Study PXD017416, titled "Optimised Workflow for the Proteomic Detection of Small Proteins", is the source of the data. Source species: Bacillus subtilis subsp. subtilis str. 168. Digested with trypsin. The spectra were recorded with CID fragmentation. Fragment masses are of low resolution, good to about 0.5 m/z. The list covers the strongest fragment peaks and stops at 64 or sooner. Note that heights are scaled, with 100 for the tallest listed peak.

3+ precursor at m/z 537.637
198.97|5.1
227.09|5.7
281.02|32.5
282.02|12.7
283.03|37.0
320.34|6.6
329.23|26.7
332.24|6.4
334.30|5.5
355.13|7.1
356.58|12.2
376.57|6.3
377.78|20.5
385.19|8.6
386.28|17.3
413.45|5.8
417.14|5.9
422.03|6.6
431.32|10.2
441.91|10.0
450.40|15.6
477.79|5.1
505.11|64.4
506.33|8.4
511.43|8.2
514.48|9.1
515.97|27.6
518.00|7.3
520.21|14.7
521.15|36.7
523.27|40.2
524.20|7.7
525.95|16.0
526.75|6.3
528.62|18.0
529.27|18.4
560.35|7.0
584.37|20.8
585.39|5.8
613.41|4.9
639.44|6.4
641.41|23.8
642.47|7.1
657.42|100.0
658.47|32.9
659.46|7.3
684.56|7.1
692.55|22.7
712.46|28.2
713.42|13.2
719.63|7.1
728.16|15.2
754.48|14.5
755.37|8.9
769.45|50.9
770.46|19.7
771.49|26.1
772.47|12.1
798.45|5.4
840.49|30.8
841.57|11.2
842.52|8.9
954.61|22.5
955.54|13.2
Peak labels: y3 +GKK (332.24) | y4 +V (431.32) | y5 +E (560.35) | y6 +P (657.42) | y6++ (329.23) | y7 +N (771.49) | y8++ +A (422.03) | y9++ +G (450.40) | y11++ +GA (514.48) | y15++ (728.16) | b5 (584.37) | b6 +G (641.41) | b7 +A (712.46) | b8 +G (769.45) | b8++ (385.19) | b9 +A (840.49) | b10 +N (954.61) | b10++ (477.79) | y6-H2O (639.44) | y7-NH3 (754.48) | a6 (613.41) | a3 or y7++ (386.28) | b5 13C (585.39) | b6 13C (642.47) | y6 13C (658.47) | b7 13C (713.42) | y7-NH3 13C (755.37) | b8 13C (770.46) | y7 13C (772.47) | b9 13C (841.57) | b10 13C (955.54)
Best match: (+43.01)-LTRGLGAGANPEVGKK
Posterior probability: 0.85
Not ruled out: anything else - 0.15
Chemical formula: C68H119N23O22 | Explained intensity: 53% | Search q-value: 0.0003 | Stretches of unproven order: T2-L5, G14-K16